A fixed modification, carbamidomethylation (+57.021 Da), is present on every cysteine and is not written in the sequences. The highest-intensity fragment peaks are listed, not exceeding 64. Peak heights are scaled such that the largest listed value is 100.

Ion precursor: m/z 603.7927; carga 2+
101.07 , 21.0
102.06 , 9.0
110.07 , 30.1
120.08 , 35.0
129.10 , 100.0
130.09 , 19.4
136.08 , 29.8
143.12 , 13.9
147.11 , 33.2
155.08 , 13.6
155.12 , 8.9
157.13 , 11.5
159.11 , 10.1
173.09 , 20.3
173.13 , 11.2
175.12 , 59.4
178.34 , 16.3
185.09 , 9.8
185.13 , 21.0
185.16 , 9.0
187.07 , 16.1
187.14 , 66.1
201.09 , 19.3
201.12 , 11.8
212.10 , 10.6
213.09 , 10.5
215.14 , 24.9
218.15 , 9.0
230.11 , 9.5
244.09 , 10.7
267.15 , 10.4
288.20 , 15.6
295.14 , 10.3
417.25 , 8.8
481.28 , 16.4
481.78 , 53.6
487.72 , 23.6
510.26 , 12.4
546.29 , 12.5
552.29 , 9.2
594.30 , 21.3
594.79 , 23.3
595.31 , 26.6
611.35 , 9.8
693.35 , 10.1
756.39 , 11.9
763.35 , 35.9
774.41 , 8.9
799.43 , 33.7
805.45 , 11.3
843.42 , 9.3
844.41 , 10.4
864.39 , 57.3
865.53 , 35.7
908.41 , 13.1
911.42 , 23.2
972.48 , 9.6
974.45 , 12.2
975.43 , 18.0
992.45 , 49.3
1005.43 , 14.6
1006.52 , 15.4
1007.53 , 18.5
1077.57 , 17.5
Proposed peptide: TLQTGCEELR (very high)
Modified residues: only the fixed ones
Molecular formula: C48H83N15O19S
Explained intensity: 33%
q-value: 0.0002
From protein: Beta sliding clamp (dnaN, Q9KVX5)
Neutral mass: 1205.571 Da
Residues whose order the peaks leave open: T1-L2, G5-C6
Peak identities: 101.07 [Imm-Q]; 102.06 [Imm-E]; 175.12 [y1]; 187.14 [a2]; 215.14 [b2]; 288.20 [y2]; 417.25 [y3]; 487.72 [y8-H2O²⁺]; 546.29 [y4]; 594.79 [prec-H2O²⁺]; 763.35 [y6]; 864.39 [y7]; 974.45 [y8-H2O]; 975.43 [y8-NH3]; 992.45 [y8]

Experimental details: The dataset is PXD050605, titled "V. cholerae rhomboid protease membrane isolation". The origin of the sample is Vibrio cholerae O1 biovar El Tor str. N16961. The sample: strain: N16961; material: membrane fraction; fraction: gel band 10. Proteins were proteolysed with trypsin. Tandem mass spectra were obtained on Orbitrap Fusion Lumos.